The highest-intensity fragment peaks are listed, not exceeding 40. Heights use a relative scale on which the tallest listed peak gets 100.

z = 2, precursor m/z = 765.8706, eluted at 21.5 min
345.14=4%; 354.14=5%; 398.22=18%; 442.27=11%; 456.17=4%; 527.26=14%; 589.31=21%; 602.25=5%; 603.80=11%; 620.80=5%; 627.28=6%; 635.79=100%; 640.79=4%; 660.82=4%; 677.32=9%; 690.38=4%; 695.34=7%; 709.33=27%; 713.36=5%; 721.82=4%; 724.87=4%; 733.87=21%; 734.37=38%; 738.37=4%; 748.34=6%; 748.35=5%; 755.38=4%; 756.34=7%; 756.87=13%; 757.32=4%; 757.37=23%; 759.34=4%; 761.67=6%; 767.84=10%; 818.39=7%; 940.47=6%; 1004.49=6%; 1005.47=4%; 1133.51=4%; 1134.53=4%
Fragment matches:
- 442.27: y4
- 589.31: y5
- 818.39: y7
- 1004.49: y9
- 1133.51: y10
- 635.79: y11²⁺
- 709.33: y12²⁺
- 398.22: b3
- 527.26: b4
- 713.36: b6
- 627.28: y11-NH3²⁺
- 677.32: y12-CH4SO²⁺
- 695.34: b6-H2O
- 733.87: precursor-CH4SO²⁺
- 756.87: precursor-H2O²⁺
- 757.37: precursor-NH3²⁺
- 354.14: HES internal
- 1134.53: y10 M+1
Proposed peptide: IFHESVNDM[Oxidation]PLGR
Posterior probability: 99%
Modifications: oxidation on M9
Formula: C66H103N19O21S
Calculated monoisotopic mass: 1529.7297 Da
Precursor mass error: -2.0 ppm
Backbone bonds with an ion: 7 of 12
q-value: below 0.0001
Residues the ladder does not order: S5-V6, N7-D8, P10-R13

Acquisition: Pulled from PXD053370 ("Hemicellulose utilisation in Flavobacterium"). Biological source: Flavobacterium sp. F52. Recorded for this sample: material: whole cells; medium: minimal A medium with glucose. The digestion used trypsin. The spectra were recorded on Orbitrap Fusion.